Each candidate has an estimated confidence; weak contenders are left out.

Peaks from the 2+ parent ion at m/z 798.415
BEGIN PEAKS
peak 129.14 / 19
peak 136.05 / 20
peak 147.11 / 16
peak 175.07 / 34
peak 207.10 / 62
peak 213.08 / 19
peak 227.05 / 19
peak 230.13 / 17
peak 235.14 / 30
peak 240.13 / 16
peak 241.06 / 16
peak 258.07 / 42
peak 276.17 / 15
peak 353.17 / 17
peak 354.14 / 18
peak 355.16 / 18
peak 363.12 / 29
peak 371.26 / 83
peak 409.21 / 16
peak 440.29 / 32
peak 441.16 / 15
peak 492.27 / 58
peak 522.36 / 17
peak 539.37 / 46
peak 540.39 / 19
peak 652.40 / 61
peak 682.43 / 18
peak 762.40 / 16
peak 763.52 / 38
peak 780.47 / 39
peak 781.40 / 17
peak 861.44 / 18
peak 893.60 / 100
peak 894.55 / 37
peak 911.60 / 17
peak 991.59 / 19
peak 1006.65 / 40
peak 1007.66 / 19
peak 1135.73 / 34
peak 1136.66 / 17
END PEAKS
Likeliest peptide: SFQEILQIVS(+79.97)PVR
Estimated probability: 99%
Formula: C69H115N18O23P
Explained intensity: 70%
Bond coverage: 6 of 12
Organism: Mus musculus
Stretches of unproven order: S1-F2, L6-S10, P11-V12
Assignments: 175.07 y1, 207.10 a2, 235.14 b2, 353.17 y3-H2O, 354.14 y3-NH3, 363.12 b3, 371.26 y3, 440.29 y4-H3PO4, 492.27 b4, 539.37 y5-H3PO4, 540.39 y5-H3PO4 isotope, 652.40 y6-H3PO4, 780.47 y7-H3PO4, 781.40 y7-H3PO4 isotope, 861.44 y7-NH3, 893.60 y8-H3PO4, 894.55 y8-H3PO4 isotope, 991.59 y8, 1006.65 y9-H3PO4, 1007.66 y9-H3PO4 isotope, 1135.73 y10-H3PO4, 1136.66 y10-H3PO4 isotope

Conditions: Origin (species): Mus musculus. Spectra from Orbitrap Fusion Lumos. Fragments were measured at unit resolution, so match them within 0.5 m/z.